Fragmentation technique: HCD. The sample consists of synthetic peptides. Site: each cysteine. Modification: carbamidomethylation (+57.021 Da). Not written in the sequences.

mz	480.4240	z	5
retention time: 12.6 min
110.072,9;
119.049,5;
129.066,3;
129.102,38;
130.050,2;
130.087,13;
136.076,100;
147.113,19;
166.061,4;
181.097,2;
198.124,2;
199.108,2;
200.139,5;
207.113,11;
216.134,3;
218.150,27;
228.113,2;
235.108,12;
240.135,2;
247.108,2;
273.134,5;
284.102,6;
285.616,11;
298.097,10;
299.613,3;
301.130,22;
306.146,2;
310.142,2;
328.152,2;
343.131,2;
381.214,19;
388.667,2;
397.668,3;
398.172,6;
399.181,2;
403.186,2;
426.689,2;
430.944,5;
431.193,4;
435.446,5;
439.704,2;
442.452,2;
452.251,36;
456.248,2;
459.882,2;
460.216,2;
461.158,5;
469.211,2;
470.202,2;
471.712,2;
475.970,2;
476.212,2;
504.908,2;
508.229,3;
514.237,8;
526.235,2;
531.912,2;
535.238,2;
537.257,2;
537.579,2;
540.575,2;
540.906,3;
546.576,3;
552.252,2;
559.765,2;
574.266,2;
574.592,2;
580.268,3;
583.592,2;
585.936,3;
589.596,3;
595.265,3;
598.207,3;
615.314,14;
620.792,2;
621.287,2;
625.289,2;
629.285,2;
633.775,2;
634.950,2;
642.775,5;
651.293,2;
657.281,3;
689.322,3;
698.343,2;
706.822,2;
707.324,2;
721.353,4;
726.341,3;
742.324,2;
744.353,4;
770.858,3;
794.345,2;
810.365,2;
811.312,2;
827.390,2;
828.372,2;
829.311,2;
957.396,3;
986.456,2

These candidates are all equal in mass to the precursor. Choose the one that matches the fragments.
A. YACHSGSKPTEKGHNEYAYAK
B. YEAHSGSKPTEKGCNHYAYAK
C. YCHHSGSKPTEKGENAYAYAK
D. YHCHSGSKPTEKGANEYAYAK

The answer is D, YHCHSGSKPTEKGANEYAYAK.

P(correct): 0.99
Marked peaks: 110.072 is immonium H, 129.066 is int GA, 129.102 is y_1-H2O, 130.087 is y_1-NH3, 136.076 is immonium Y, 147.113 is y_1, 181.097 is int PT-H2O, 198.124 is int SK-H2O, 199.108 is int PT, 200.139 is y_2-H2O, 207.113 is int YA-CO, 216.134 is int SK, 218.150 is y_2, 235.108 is int YA, 273.134 is a_2, 298.097 is int HC, 299.613 is b_4 2+, 301.130 is b_2, 306.146 is int AYA, 310.142 is int PTE-H2O, 328.152 is int PTE, 343.131 is b_5 2+, 381.214 is y_3, 398.172 is int YAY, 452.251 is y_4, 456.248 is int KPTE, 461.158 is b_3, 469.211 is int YAYA, 470.202 is b_8-H2O 2+, 514.237 is b_14 3+, 552.252 is b_15 3+, 595.265 is b_16 3+, 615.314 is y_5, 633.775 is b_11-H2O 2+, 642.775 is b_11 2+, 706.822 is b_12 2+, 707.324 is b_12 2+ M+1, 721.353 is y_13 2+, 726.341 is y_6-H2O, 744.353 is y_6, 770.858 is b_14 2+, 829.311 is b_7, 957.396 is b_8, 986.456 is y_9